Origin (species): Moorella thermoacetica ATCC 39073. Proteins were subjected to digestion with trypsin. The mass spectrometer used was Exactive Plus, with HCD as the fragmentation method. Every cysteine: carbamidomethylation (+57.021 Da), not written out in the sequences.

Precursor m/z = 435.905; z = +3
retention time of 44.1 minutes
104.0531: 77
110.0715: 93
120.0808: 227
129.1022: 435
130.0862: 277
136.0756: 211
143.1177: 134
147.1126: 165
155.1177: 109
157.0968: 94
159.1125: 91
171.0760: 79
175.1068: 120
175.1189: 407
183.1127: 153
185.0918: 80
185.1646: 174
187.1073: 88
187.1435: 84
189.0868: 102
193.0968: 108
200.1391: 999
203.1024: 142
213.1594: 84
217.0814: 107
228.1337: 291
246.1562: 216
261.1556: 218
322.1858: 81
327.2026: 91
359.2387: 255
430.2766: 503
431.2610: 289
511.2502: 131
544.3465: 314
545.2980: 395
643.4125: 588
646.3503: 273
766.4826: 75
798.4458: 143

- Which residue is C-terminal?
  R = arginine.

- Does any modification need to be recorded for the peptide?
  No, none.

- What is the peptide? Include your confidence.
  1. TTTSVGLTDALAR (99%)

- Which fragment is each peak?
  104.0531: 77 unknown
110.0715: 93 unknown
120.0808: 227 unknown
129.1022: 435 unknown
130.0862: 277 unknown
136.0756: 211 unknown
143.1177: 134 unknown
147.1126: 165 unknown
155.1177: 109 unknown
157.0968: 94 unknown
159.1125: 91 unknown
171.0760: 79 unknown
175.1068: 120 a2
175.1189: 407 y1
183.1127: 153 unknown
185.0918: 80 b2-18
185.1646: 174 unknown
187.1073: 88 unknown
187.1435: 84 unknown
189.0868: 102 unknown
193.0968: 108 unknown
200.1391: 999 unknown
203.1024: 142 b2
213.1594: 84 unknown
217.0814: 107 unknown
228.1337: 291 unknown
246.1562: 216 y2
261.1556: 218 unknown
322.1858: 81 unknown
327.2026: 91 unknown
359.2387: 255 y3
430.2766: 503 y4
431.2610: 289 unknown
511.2502: 131 unknown
544.3465: 314 unknown
545.2980: 395 y5
643.4125: 588 unknown
646.3503: 273 y6
766.4826: 75 unknown
798.4458: 143 y8-18